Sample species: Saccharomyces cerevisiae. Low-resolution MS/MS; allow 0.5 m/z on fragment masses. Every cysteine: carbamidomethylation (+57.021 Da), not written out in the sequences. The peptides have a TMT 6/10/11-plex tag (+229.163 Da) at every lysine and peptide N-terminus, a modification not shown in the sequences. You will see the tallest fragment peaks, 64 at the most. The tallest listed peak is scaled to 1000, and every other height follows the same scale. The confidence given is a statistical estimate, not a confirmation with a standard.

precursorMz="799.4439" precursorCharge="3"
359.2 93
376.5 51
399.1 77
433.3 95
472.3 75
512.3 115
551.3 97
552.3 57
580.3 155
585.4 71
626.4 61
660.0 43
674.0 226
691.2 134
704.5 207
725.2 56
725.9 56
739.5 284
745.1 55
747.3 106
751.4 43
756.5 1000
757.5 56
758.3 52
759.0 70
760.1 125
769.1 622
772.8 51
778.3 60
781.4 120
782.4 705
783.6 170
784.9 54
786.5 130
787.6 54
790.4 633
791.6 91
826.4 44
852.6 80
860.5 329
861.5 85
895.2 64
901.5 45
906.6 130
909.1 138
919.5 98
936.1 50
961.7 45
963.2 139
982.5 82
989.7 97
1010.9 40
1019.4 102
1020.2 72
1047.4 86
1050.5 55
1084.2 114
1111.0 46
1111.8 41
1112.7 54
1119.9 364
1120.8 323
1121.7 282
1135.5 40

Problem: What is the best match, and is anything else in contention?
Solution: EILCDEKMEPIFGK
Probability: 99%
Competing matches: n/a

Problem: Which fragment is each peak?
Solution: 433.3 -> y2; 580.3 -> y3; 790.4 -> y5; 919.5 -> y6; 1050.5 -> y7; 704.5 -> y8++; 769.1 -> y9++; 826.4 -> y10++; 551.3 -> y10+++; 906.6 -> y11++; 963.2 -> y12++; 1019.4 -> y13++; 359.2 -> b1; 472.3 -> b2; 585.4 -> b3; 860.5 -> b5; 674.0 -> b7++; 739.5 -> b8++; 852.6 -> b10++; 909.1 -> b11++; 982.5 -> b12++; 901.5 -> y6-H2O; 760.1 -> y9-H2O++; 791.6 -> y5 iso1; 861.5 -> b5 iso1

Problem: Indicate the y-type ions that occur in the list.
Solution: y2, y3, y5, y6, y7, y8, y9, y10, y11, y12 and y13.

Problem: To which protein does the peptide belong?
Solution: Protein TRI1 (TRI1, Q05024), residues 165 to 178.

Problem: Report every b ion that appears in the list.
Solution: b1, b2, b3, b5, b7, b8, b10, b11 and b12.